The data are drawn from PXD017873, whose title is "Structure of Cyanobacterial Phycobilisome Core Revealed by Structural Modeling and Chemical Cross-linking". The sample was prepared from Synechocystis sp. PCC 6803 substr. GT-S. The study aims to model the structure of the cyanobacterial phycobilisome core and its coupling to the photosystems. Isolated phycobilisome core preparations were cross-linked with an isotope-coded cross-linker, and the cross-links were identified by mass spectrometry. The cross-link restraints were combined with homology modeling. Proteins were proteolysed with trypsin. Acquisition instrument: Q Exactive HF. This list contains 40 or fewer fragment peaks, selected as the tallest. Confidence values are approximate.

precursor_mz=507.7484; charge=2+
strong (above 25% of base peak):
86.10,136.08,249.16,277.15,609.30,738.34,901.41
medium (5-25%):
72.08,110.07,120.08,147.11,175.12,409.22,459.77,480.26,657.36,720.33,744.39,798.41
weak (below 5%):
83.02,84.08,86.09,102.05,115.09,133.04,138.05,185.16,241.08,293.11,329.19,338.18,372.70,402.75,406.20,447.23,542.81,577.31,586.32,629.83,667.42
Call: LYEEAAYR
Confidence in the match: very high
Other contenders: none
Mods: none | Molecular formula: C46H67N11O15 | Calculated monoisotopic mass: 1013.4818 Da | Precursor error: +0.4 ppm | Bonds covered: 7 of 7 | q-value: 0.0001 | Protein match: Sll1306 protein (sll1306, P73597) | Location: 255-262 | Organism: Synechocystis sp.
Identified fragments: 738.34 y6, 249.16 a2, 86.10 Imm-L/I, 136.08 Imm-Y, 277.15 b2, 901.41 y7, 609.30 y5, 480.26 y4, 175.12 y1, 720.33 y6-H2O, 409.22 y3, 406.20 b3, 293.11 internal YE, 102.05 Imm-E, 338.18 y2